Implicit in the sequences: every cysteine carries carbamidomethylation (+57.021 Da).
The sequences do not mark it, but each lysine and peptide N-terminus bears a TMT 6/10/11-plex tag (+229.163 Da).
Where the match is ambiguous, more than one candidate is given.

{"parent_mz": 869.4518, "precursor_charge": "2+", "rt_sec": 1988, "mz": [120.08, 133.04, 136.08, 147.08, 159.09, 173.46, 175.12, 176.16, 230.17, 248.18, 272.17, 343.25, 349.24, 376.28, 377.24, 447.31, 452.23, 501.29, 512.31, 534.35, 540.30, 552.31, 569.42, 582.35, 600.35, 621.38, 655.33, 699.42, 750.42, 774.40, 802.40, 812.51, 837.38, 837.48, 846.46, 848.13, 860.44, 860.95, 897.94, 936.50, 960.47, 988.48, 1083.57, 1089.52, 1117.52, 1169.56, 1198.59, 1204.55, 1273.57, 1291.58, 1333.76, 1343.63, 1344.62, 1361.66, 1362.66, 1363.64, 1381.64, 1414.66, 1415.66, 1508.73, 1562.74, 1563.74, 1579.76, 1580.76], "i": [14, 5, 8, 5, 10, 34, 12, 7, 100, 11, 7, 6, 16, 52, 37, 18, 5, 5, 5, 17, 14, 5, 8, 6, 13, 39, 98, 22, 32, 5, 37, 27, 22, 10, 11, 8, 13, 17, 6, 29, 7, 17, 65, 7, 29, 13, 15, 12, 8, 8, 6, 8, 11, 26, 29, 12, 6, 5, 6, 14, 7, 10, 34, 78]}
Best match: FYDFWESSAK
ID confidence: 0.99
Formula: C78[13C]8H118N14[15N]2O22 | Theoretical neutral mass: 1736.8816 Da | Matched intensity: 64% | From protein: Serine/threonine-protein kinase WNK2 (WNK2, Q9Y3S1)
Fragment matches: 120.08 imm(F) | 136.08 imm(Y) | 159.09 imm(W) | 230.17 whole tag | 349.24 a1+ | 376.28 y1+ | 377.24 b1+ | 447.31 y2+ | 512.31 a2+ | 534.35 y3+ | 540.30 b2+ | 621.38 y4+ | 655.33 b3+ | 750.42 y5+ | 774.40 a4+ | 802.40 b4+ | 860.44 precursor-H2O++ | 860.95 precursor-H2O++ isotope | 936.50 y6+ | 988.48 b5+ | 1083.57 y7+ | 1089.52 a6+ | 1117.52 b6+ | 1198.59 y8+ | 1204.55 b7+ | 1273.57 b8-H2O+ | 1291.58 b8+ | 1344.62 b9-H2O+ | 1361.66 y9+ | 1362.66 y9+ isotope

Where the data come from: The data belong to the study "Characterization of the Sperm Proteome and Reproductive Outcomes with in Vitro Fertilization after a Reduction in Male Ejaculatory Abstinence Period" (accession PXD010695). Species sampled: Homo sapiens. Sample conditions: material: sperm from semen; clinical group: normal. The proteins were cleaved with trypsin. Spectra from Orbitrap Fusion, fragmentation method HCD.